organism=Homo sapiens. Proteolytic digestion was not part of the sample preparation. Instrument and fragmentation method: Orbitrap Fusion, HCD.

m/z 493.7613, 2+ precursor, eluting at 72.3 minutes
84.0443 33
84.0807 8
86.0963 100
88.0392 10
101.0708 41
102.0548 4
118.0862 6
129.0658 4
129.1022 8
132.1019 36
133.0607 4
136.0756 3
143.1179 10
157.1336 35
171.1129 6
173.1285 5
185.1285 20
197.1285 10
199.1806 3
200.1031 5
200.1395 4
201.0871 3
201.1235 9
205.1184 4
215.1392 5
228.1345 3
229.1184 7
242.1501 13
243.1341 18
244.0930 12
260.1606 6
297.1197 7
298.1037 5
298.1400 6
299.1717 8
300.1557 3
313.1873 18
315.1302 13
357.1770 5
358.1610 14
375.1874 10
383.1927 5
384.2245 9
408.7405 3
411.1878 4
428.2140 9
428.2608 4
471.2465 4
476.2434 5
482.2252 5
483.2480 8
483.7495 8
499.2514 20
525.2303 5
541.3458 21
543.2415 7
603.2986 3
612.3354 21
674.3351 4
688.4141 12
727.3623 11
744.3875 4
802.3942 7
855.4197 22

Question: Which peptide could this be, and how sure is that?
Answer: ALQADIDQL
How sure: confident, 99%

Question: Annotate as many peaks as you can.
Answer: imm. Q-NH3 (84.0443), imm. L/I (86.0963), imm. D (88.0392), imm. Q (101.0708), y1 (132.1019), a2 (157.1336), b2 (185.1285), int(QA) (200.1031), int(DI-CO) (201.1235), int(DI) (229.1184), y2-H2O (242.1501), y2-NH3 (243.1341), int(DQ) (244.0930), y2 (260.1606), int(ADI) (300.1557), b3 (313.1873), int(QAD) (315.1302), y3-H2O (357.1770), y3-NH3 (358.1610), y3 (375.1874), b4 (384.2245), int(LQAD) (428.2140), y4-NH3 (471.2465), b5-NH3 (482.2252), b5 (499.2514), y5 (603.2986), b6 (612.3354), y6 (674.3351), b7 (727.3623), y7 (802.3942), b8 (855.4197)